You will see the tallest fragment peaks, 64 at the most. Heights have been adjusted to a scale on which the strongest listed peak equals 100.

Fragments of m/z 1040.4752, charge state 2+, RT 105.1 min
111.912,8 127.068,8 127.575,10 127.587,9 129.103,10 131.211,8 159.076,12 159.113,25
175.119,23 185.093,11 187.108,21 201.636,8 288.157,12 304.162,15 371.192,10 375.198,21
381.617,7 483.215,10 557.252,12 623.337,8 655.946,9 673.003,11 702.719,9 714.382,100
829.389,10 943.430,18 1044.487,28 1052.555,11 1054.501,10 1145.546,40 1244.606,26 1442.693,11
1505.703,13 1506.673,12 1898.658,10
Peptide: SVTTGEGGM[Oxidation]VTTNDPELAER (99%)
Modified residues: oxidation on M9 | Elemental formula: C83H138N24O36S | Calculated mass: 2078.9426 Da | Matched intensity: 68% | Backbone bonds with an ion: 12 of 19 | Organism: Bordetella bronchiseptica | Order taken from the database: S1-V2, T4-E6, G7-M9, P15-L17
Ions assigned: 159.076 -> internal TG, 159.113 -> a2, 175.119 -> y1, 187.108 -> b2, 288.157 -> b3, 304.162 -> y2, 371.192 -> b4-H2O, 375.198 -> y3, 557.252 -> b6-H2O, 714.382 -> y6, 829.389 -> y7, 943.430 -> y8, 1044.487 -> y9, 1145.546 -> y10, 1244.606 -> y11, 1505.703 -> y14

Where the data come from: The sample is from Bordetella bronchiseptica. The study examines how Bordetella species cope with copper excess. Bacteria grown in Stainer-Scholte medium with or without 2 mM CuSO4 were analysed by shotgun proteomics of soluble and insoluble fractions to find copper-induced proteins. French press lysis; ultracentrifugation into soluble and insoluble fractions; short SDS-PAGE stacking, one gel slice per sample, in-gel trypsin digestion; nanoLC C18 500 mm, 170 min gradient; Q Exactive HCD top-15 DDA. Peptides were produced with trypsin as the protease. The instrument in this experiment was Q Exactive.